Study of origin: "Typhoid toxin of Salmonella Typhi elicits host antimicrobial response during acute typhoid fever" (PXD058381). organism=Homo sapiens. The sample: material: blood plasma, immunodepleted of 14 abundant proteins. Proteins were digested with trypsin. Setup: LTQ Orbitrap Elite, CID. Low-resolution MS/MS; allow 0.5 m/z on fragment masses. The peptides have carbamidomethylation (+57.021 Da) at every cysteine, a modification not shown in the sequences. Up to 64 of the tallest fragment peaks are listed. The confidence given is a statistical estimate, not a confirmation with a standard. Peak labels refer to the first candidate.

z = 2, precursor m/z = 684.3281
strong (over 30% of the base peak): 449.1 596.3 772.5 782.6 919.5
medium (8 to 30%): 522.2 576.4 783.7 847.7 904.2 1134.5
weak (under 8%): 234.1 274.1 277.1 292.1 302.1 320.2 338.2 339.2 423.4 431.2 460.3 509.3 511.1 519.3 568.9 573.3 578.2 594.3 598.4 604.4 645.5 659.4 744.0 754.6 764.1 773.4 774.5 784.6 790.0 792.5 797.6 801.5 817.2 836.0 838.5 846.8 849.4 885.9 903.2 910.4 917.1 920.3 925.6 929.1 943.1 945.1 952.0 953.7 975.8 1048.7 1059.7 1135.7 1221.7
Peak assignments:
* 519.3 = y5
* 576.4 = y6
* 772.5 = y8
* 919.5 = y9
* 460.3 = y9++
* 1048.7 = y10
* 598.4 = y11++
* 320.2 = b3
* 449.1 = b4
* 596.3 = b5
* 792.5 = b7
* 849.4 = b8
* 1134.5 = b11
* 1221.7 = b12
* 754.6 = y8-H2O
* 302.1 = b3-H2O
* 431.2 = b4-H2O
* 774.5 = b7-H2O
* 773.4 = y8 isotope
Best hit: [+27.9949]-GSFEFPVGDAVSK
Confidence: highly likely, 85%
Lower-ranked matches: none
PTMs: formylation on the N-terminus; Monoisotopic mass: 1366.6405 Da; Error: +0.8 ppm; Intensity explained: 58%; Precursor neutral mass: 1366.642 Da